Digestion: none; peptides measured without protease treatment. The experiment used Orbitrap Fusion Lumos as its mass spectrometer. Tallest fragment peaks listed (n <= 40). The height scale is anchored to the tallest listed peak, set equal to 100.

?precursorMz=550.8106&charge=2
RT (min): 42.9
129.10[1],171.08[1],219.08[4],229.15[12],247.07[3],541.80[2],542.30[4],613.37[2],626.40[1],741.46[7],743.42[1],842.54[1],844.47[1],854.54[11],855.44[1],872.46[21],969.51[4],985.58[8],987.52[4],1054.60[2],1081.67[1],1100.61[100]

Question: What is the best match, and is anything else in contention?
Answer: DMLKRVEPL (confidence 99%)

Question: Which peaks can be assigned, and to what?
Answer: 219.08: a2 | 229.15: y2 | 247.07: b2 | 541.80: parent-H2O^2 | 542.30: parent-NH3^2 | 613.37: y5 | 741.46: y6 | 743.42: b6 | 844.47: a7 | 854.54: y7 | 855.44: b7-NH3 | 872.46: b7 | 969.51: b8 | 985.58: y8 | 1100.61: parent

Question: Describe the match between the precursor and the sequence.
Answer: Calc. m/z 550.8103, error +0.6 ppm.

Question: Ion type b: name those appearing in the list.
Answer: b2, b6, b7 and b8.